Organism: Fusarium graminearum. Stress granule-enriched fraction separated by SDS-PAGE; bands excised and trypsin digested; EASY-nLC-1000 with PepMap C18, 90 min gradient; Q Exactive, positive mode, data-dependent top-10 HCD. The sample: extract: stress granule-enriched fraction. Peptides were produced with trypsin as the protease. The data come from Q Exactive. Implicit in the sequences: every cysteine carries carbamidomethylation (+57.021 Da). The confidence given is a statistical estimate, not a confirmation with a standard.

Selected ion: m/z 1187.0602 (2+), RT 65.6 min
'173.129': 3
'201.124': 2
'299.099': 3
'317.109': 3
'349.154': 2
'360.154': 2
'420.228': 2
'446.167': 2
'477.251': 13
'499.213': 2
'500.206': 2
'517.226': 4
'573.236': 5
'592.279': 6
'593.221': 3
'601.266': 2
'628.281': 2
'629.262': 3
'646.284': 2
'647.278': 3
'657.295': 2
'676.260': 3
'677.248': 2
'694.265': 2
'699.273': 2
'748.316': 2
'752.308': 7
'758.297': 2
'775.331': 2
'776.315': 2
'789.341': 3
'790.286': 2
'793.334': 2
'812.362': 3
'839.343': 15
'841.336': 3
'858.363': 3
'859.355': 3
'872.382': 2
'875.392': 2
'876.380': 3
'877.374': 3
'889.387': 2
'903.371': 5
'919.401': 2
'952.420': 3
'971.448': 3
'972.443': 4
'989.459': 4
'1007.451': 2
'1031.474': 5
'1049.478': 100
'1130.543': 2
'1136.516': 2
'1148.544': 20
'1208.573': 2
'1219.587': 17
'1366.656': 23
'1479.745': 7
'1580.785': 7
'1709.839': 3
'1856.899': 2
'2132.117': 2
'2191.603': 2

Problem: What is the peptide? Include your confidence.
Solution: TVDNSFETLFAVPLSCDGCIK - 0.99

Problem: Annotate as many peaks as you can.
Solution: 173.129 -> a2; 201.124 -> b2; 299.099 -> internal DNS-18; 317.109 -> internal DNS; 349.154 -> internal NSF; 420.228 -> y3; 477.251 -> y4; 499.213 -> b5-18; 500.206 -> b5-17; 517.226 -> b5; 573.236 -> internal PLSCD; 592.279 -> y5; 646.284 -> b6-18; 647.278 -> b6-17; 752.308 -> y6; 775.331 -> b7-18; 776.315 -> b7-17; 793.334 -> b7; 839.343 -> y7; 876.380 -> b8-18; 952.420 -> y8; 989.459 -> b9-18; 1031.474 -> y9-18; 1049.478 -> y9; 1130.543 -> y10-18; 1148.544 -> y10; 1219.587 -> y11; 1366.656 -> y12; 1479.745 -> y13; 1580.785 -> y14; 1709.839 -> y15; 1856.899 -> y16

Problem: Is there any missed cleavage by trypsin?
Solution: Missed cleavages: none.

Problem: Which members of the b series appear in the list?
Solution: b2, b5 and b7.

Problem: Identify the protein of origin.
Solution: Superoxide dismutase 1 copper chaperone (FUG_LOCUS133114, A0A4U9F844, Gibberella zeae), residues 46 to 66.

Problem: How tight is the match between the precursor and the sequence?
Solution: The calculated m/z is 1187.0587, so the error is +1.3 ppm.